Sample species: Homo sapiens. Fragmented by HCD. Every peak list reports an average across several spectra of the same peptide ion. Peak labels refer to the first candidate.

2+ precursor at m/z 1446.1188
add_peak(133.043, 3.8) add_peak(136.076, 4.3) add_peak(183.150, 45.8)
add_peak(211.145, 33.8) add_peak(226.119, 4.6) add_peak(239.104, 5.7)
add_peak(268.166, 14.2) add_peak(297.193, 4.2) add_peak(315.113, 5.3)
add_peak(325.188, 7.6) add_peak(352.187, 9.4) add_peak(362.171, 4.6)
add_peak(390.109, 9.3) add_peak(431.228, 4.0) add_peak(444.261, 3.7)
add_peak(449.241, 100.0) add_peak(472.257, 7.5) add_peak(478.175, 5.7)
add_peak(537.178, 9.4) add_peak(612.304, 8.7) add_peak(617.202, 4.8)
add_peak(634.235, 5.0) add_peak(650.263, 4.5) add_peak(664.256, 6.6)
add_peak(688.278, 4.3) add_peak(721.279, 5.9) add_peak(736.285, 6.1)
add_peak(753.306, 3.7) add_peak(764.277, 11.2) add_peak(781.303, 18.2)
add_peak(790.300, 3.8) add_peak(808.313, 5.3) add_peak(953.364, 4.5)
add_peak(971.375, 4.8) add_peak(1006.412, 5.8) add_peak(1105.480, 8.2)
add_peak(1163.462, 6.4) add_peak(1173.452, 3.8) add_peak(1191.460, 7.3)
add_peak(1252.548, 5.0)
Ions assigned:
m/z 133.043: imm C(cam)
m/z 136.076: imm Y
m/z 183.150: int PL-CO
m/z 211.145: int PL
m/z 226.119: int PGA
m/z 239.104: y2
m/z 268.166: int PLG
m/z 315.113: int PGC(cam)
m/z 325.188: int PGAV
m/z 352.187: y3
m/z 390.109: int C(cam)DN
m/z 431.228: y4-H2O
m/z 449.241: y4
m/z 472.257: int PGAVF
m/z 478.175: int PGC(cam)Y
m/z 537.178: int C(cam)DNF
m/z 612.304: y5
m/z 617.202: b5-NH3
m/z 634.235: b5
m/z 664.256: int PGC(cam)YW
m/z 721.279: int PGC(cam)YWG
m/z 753.306: a6
m/z 764.277: b6-NH3
m/z 781.303: b6
m/z 1006.412: b9
m/z 1105.480: b10
m/z 1252.548: b11
Proposed sequence: MLC(cam)DNFPGAVFPGC(cam)YWGSYGYPLGY - 0.90
Modifications: carbamidomethylation on C3 and carbamidomethylation on C14; Share of listed intensity explained: 85%; Protein's organism: Homo sapiens